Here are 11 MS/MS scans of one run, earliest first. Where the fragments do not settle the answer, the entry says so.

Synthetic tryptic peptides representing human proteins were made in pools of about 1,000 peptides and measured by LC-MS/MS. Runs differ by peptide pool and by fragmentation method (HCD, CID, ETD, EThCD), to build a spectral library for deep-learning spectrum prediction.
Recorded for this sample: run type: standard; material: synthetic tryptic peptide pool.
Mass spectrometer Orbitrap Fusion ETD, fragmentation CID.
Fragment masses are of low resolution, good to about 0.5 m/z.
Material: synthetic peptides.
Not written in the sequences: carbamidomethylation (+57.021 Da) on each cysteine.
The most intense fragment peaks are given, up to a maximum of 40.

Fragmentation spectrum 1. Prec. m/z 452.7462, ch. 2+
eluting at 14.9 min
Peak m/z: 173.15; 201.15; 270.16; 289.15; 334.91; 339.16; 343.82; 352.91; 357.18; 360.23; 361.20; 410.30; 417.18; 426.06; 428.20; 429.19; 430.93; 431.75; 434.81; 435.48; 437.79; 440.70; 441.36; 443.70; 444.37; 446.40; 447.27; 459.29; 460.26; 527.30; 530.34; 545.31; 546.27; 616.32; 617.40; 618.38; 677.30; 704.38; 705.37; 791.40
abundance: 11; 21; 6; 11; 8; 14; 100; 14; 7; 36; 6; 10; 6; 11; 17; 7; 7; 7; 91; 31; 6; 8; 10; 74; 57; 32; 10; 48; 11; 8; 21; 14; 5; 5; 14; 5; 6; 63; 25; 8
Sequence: LSSSAVANR
Probability correct: 0.99
Monoisotopic mass: 903.4774 Da
Matched peaks:
a2	173.15
b2	201.15
b3-18	270.16
y2	289.15
y7^2	352.91
b4-18	357.18
y3	360.23
y3 iso1	361.20
b5-18	428.20
b5-18 iso1	429.19
p-18^2	443.70
y4	459.29
y4 iso1	460.26
b6-18	527.30
y5	530.34
b6	545.31
b6 iso1	546.27
b7	616.32
y6	617.40
y6 iso1	618.38
y7	704.38
y7 iso1	705.37
y8	791.40

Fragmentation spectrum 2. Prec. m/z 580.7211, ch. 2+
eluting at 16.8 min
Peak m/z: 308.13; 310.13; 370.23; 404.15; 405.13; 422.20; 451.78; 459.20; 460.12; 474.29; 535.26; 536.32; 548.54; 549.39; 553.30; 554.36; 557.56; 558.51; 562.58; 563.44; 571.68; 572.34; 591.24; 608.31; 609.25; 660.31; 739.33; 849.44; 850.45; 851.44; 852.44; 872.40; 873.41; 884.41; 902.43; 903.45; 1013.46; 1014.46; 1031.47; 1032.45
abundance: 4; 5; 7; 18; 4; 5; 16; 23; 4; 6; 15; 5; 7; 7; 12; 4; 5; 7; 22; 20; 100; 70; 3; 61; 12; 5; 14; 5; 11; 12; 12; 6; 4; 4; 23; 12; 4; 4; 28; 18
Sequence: EEYMN[Deamidated]GM[Oxidation]NR
Probability correct: 0.85
Runners-up: EEYMNGM[Oxidation]N[Deamidated]R (0.10)
These differ only in where the modification sits.
Monoisotopic mass: 1159.4274 Da
Matched peaks for the leading candidate:
y6^2	370.23
b3-18	404.15
b3-18 iso1	405.13
b3	422.20
y7^2	451.78
b4-18	535.26
b4-18 iso1	536.32
b4	553.30
b4 iso1	554.36
p-18^2	571.68
y5-17	591.24
y5	608.31
y5 iso1	609.25
y6	739.33
b7	872.40
b7 iso1	873.41
y7-18	884.41
y7	902.43
y7 iso1	903.45
y8-18	1013.46
y8	1031.47
y8 iso1	1032.45

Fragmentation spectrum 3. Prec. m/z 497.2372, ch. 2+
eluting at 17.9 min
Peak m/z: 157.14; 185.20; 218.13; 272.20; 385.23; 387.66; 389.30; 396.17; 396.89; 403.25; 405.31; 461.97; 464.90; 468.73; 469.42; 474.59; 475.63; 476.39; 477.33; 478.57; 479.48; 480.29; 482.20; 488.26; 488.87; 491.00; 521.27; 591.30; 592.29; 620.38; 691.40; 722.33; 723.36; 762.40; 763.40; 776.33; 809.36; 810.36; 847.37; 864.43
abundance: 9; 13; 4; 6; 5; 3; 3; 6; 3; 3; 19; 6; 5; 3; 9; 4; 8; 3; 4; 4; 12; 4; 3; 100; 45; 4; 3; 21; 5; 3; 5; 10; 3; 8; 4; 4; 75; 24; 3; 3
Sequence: ALSMN[Deamidated]SGNAK
Probability correct: 0.80
Runners-up: ALSMNSGN[Deamidated]AK (0.15)
These differ only in where the modification sits.
Matched peaks for the leading candidate:
a2	157.14
b2	185.20
y2	218.13
b3	272.20
b4-18	385.23
y4	389.30
b4	403.25
y8^2	405.31
p-18^2	488.26
y6	591.30
y6 iso1	592.29
y7	722.33
y7 iso1	723.36
b8	776.33
y8	809.36
y8 iso1	810.36
b9	847.37

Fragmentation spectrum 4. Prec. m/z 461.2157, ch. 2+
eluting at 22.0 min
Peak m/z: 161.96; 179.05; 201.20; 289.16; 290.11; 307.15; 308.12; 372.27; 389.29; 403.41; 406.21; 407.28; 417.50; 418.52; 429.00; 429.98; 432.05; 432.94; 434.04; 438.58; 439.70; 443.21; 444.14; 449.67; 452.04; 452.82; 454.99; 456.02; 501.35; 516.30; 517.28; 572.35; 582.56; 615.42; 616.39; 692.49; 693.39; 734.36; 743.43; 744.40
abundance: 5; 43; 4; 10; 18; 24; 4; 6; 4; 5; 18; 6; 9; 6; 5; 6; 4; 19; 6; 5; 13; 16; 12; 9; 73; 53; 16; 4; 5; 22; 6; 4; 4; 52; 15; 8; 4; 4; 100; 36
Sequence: KGSGWVQC
Probability correct: 0.65
Runners-up: none of these (0.35)
Matched peaks:
y1	179.05
y2-18	289.16
y2-17	290.11
y2	307.15
y3	406.21
y3 iso1	407.28
p-18^2	452.04
b5	516.30
b5 iso1	517.28
b6	615.42
b6 iso1	616.39
b7	743.43
b7 iso1	744.40

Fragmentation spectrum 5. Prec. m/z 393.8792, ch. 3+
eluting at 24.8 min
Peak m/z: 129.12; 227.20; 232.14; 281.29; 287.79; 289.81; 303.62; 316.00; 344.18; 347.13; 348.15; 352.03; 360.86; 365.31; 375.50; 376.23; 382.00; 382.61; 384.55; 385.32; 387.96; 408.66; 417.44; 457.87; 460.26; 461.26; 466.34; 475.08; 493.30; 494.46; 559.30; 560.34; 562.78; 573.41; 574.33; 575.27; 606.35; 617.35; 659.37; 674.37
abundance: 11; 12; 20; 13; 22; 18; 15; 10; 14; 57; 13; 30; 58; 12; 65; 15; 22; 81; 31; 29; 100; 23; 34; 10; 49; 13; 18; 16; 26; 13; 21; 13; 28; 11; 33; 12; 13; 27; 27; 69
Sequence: QHVQINLN[Deamidated]GR
Probability correct: 0.98
Monoisotopic mass: 1178.6156 Da
Matched peaks:
y2	232.14
y5^2	287.79
b5^2	303.62
y6^2	344.18
y3	347.13
b6^2	360.86
b3	365.31
p-18^3	387.96
b7^2	417.44
y8^2	457.87
y4	460.26
y4 iso1	461.26
b4	493.30
y5	574.33
y5 iso1	575.27
b5	606.35

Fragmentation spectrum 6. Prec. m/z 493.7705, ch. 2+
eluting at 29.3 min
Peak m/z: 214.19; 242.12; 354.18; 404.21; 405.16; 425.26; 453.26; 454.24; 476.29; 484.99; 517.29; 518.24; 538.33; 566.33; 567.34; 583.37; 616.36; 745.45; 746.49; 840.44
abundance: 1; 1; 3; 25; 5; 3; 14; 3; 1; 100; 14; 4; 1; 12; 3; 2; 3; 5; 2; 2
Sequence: QIEVIPCK
Probability correct: 0.99
Monoisotopic mass: 985.5267 Da
Matched peaks:
a2	214.19
b2	242.12
b3-17	354.18
y3	404.21
y3 iso1	405.16
b4-17	453.26
b4-17 iso1	454.24
p-18^2	484.99
y4	517.29
y4 iso1	518.24
b5-17	566.33
b5-17 iso1	567.34
b5	583.37
y5	616.36
y6	745.45
y6 iso1	746.49

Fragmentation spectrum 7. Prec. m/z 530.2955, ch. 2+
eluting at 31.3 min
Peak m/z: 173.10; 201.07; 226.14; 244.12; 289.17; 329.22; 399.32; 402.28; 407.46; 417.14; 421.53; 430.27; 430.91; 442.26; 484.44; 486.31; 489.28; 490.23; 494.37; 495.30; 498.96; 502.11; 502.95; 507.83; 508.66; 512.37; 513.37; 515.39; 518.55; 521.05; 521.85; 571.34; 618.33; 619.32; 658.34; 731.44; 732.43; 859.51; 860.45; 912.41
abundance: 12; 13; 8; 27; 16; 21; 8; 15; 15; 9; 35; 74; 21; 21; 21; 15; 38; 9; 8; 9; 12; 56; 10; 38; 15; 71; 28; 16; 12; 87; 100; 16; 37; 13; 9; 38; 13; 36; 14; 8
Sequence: ISQLESLNR
Probability correct: 0.99
Monoisotopic mass: 1058.5720 Da
Matched peaks:
a2	173.10
b2	201.07
y2	289.17
b3	329.22
y3	402.28
y7^2	430.27
b4	442.26
y4	489.28
y4 iso1	490.23
p-18^2	521.05
b5	571.34
y5	618.33
y5 iso1	619.32
b6	658.34
y6	731.44
y6 iso1	732.43
y7	859.51
y7 iso1	860.45

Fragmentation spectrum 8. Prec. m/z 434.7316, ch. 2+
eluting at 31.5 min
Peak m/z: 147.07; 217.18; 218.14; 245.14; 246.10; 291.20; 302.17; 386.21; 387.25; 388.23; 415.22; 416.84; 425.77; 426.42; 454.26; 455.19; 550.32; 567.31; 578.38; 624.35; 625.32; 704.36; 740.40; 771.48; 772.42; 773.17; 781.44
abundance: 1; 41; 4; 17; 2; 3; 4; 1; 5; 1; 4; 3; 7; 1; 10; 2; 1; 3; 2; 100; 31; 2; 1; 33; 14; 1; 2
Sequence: PFGIYGSK
Probability correct: 0.99
Monoisotopic mass: 867.4491 Da
Matched peaks:
a2	217.18
b2	245.14
y3	291.20
b3	302.17
a4	387.25
b4	415.22
p-18^2	425.77
y4	454.26
y4 iso1	455.19
y5	567.31
y6	624.35
y6 iso1	625.32
b7-18	704.36
y7	771.48
y7 iso1	772.42

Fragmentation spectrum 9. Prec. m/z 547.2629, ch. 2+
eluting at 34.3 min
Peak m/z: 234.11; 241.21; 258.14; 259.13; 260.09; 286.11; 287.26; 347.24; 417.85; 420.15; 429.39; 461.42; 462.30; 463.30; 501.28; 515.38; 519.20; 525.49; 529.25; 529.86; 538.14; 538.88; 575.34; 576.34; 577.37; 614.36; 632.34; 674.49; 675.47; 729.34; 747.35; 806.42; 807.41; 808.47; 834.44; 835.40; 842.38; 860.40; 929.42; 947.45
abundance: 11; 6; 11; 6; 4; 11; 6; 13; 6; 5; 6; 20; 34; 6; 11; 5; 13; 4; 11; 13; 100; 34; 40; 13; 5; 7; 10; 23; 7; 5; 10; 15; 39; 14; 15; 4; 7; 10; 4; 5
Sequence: N[Deamidated]GSCVLDLSK
Probability correct: 0.99
Monoisotopic mass: 1092.5121 Da
Matched peaks:
y2	234.11
b3	260.09
y3	347.24
y7^2	417.85
b4	420.15
y8^2	461.42
y4	462.30
y4 iso1	463.30
b5-18	501.28
b5	519.20
p-18^2	538.14
y5	575.34
y5 iso1	576.34
b6-18	614.36
b6	632.34
y6	674.49
y6 iso1	675.47
b7-18	729.34
b7	747.35
y7	834.44
y7 iso1	835.40
b8-18	842.38
b8	860.40
b9-18	929.42
b9	947.45

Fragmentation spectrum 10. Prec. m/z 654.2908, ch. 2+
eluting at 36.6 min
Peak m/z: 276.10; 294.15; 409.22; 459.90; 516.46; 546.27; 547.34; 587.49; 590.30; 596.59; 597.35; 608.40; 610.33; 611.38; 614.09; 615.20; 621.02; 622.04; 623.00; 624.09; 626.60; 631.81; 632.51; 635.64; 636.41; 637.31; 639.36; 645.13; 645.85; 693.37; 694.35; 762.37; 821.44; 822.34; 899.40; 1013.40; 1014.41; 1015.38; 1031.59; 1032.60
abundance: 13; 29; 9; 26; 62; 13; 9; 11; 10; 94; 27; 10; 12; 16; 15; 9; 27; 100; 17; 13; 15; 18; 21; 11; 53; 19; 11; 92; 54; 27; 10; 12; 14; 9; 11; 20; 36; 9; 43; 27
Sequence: DCPLQ[Deamidated]FHDFK
Probability correct: 0.90
Monoisotopic mass: 1306.5652 Da
Matched peaks:
b2	276.10
y2	294.15
y3	409.22
y4	546.27
y9^2	596.59
p-18^2	645.13
y5	693.37
y5 iso1	694.35
b6	762.37
y6	822.34
b7	899.40
b8	1014.41
b8 iso1	1015.38

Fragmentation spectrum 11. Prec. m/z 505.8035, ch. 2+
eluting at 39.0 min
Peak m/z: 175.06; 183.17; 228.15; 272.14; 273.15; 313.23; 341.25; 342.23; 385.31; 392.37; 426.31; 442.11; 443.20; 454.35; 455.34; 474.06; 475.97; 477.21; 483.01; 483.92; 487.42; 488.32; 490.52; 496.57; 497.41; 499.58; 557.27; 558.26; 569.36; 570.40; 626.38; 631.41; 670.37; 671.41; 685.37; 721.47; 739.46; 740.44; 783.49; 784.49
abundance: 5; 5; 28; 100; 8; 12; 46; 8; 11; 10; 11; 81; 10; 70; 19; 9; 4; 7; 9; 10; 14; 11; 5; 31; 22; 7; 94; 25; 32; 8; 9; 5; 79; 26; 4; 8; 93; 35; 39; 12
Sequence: GAVLIN[Deamidated]GLPR
Probability correct: 0.98
Monoisotopic mass: 1009.5920 Da
Matched peaks:
y1	175.06
b3	228.15
y2	272.14
a4	313.23
b4	341.25
y3	385.31
y7^2	392.37
a5	426.31
y8^2 or y4	442.11
b5	454.35
b5 iso1	455.34
y9^2	477.21
p-18^2	496.57
y5	557.27
y5 iso1	558.26
b6	569.36
b6 iso1	570.40
b7	626.38
y6	670.37
y6 iso1	671.41
b8-18	721.47
b8	739.46
b8 iso1	740.44
y7	783.49
y7 iso1	784.49